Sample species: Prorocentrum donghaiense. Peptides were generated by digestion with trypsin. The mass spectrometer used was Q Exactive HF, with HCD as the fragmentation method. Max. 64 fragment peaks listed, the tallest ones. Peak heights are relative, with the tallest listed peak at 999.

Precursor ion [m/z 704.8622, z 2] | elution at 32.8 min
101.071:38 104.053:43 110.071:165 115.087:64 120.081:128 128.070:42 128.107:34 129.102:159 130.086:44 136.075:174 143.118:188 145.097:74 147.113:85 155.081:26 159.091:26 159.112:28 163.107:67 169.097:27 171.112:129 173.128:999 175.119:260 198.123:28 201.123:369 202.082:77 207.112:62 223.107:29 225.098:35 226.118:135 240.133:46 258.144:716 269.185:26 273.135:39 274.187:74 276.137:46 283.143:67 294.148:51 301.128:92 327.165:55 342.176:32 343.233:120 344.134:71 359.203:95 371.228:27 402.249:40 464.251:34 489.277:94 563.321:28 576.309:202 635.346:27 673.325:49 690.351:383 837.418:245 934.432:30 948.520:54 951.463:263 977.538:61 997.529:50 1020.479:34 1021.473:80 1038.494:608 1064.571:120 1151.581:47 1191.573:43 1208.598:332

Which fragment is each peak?
175.119 = y1 +R, 274.187 = y2 +V, 402.249 = y3 +Q, 489.277 = y4 +S, 576.309 = y5 +S, 690.351 = y6 +N, 837.418 = y7 +F, 951.463 = y8 +N, 1038.494 = y9 +S, 1151.581 = y10 +L, 1208.598 = y11 +G, 201.123 = b2 +SI, 258.144 = b3 +G, 371.228 = b4 +L, 673.325 = y6-NH3, 934.432 = y8-NH3, 1020.479 = y9-H2O, 1021.473 = y9-NH3, 1191.573 = y11-NH3, 240.133 = b3-H2O, 173.128 = a2, 343.233 = a4, 143.118 = int. IG-CO, 171.112 = int. IG, 202.082 = int. SN, 101.071 = imm(Q), 120.081 = imm(F)

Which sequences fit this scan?
1. SIGLSNFNSSQVR: 0.99

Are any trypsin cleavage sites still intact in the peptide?
None were missed.

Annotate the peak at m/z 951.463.
The ion y8 gives the peak at m/z 951.463; it corresponds to the last 8 residues (NFNSSQVR), charge 1+.

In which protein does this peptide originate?
NADP-dependent oxidoreductase domain-containing protein (PCOR1329_LOCUS72165, A0ABN9X3A0, Prorocentrum cordatum), residues 179 to 191.